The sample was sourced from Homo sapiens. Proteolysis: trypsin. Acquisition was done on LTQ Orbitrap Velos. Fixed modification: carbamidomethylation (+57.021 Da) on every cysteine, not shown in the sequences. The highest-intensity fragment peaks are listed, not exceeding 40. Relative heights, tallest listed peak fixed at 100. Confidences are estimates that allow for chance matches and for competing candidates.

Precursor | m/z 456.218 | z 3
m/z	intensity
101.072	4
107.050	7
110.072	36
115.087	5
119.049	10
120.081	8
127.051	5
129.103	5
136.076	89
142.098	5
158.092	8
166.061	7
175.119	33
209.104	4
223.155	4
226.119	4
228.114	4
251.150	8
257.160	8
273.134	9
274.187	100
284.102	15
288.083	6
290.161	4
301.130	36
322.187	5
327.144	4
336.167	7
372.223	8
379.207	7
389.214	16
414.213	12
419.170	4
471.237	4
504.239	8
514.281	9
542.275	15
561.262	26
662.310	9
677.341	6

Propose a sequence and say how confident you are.
YHLGAYTGDDVR 0.99

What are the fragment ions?
175.119 y1, 274.187 y2, 389.214 y3, 504.239 y4, 561.262 y5, 662.310 y6, 301.130 b2, 414.213 b3, 471.237 b4, 542.275 b5, 158.092 y1-NH3, 257.160 y2-NH3, 273.134 a2, 514.281 a5, 223.155 internal-HL-CO, 251.150 internal-HL, 288.083 internal-GDD, 379.207 internal-HLGA, 110.072 H immonium, 136.076 Y immonium

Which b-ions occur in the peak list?
b2, b3, b4 and b5.